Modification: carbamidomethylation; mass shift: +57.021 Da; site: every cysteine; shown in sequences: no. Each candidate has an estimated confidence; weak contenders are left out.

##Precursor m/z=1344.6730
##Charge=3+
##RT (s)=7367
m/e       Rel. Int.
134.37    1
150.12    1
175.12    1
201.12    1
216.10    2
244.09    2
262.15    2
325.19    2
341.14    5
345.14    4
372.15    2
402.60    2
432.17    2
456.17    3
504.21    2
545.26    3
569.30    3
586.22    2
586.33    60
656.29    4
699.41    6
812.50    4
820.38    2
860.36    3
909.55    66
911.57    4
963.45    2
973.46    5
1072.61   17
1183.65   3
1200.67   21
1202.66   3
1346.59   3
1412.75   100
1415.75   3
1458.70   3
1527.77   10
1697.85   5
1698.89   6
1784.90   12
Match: LSTNEQFQTLITSGHSEFNLSGLDPDQYPLLPQVSR (90%)
PTMs: none; Molecular formula: C178H275N47O60; Calculated monoisotopic mass: 4030.9912 Da; Bonds covered: 14 of 35; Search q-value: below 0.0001
Peak assignments:
1412.75  y12
909.55  y8
586.33  y5
1200.67  y10
1072.61  y9
1784.90  y16
1527.77  y13
699.41  y6
341.14  PDQ internal
345.14  TNE internal
656.29  b6-NH3
812.50  y7
1183.65  y10-NH3
569.30  y5-NH3
545.26  b5
456.17  DPDQ internal
504.21  PDQY internal
432.17  STNE internal
216.10  TN internal
820.38  b7
244.09  NE internal
325.19  PQV internal
372.15  NEQ internal
262.15  y2
175.12  y1
201.12  b2

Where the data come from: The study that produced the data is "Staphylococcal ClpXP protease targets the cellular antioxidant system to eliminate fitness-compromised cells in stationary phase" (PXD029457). Organism: Staphylococcus aureus. The study asks how Staphylococcus aureus maintains population fitness in stationary phase after growth with excess glucose, proposing that acetate-induced protein damage triggers ClpXP-dependent cell death by degrading antioxidant capacity. Proteomes of a clpP mutant and wild type were compared in stationary phase, with three biological replicates per group. Digestion was done with trypsin. The spectra were recorded on Orbitrap Fusion Lumos.